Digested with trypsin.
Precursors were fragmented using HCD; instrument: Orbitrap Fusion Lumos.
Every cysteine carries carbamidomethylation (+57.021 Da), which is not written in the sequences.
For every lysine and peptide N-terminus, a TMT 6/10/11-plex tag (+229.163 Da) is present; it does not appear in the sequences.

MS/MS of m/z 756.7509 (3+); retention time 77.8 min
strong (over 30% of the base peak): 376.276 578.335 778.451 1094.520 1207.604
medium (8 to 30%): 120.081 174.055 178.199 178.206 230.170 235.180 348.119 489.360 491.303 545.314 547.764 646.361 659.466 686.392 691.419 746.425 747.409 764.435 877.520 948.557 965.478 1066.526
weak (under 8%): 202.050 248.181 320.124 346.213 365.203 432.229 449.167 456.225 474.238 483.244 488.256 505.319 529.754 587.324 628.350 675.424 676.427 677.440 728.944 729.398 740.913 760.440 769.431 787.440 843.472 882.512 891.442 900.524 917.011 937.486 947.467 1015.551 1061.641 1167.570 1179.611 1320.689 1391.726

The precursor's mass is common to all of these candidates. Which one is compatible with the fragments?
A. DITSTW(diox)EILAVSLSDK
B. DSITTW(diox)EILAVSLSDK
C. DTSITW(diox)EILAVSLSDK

Answer: B
b and y ions matched in the spectrum: 16 for A, 18 for B and 16 for C.

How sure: fairly confident, 90%
Peak labels:
- 376.276: y1
- 491.303: y2
- 578.335: y3
- 691.419: y4
- 346.213: y4++
- 778.451: y5
- 877.520: y6
- 948.557: y7
- 1061.641: y8
- 432.229: b2
- 545.314: b3
- 646.361: b4
- 747.409: b5
- 965.478: b6
- 1094.520: b7
- 1207.604: b8
- 1320.689: b9
- 1391.726: b10
- 760.440: y5-H2O
- 628.350: b4-H2O
- 729.398: b5-H2O
- 947.467: b6-H2O
- 937.486: a6
- 1066.526: a7
- 1179.611: a8
- 320.124: internal TW(diox)
- 348.119: internal W(diox)E
- 449.167: internal TW(diox)E
- 230.170: whole tag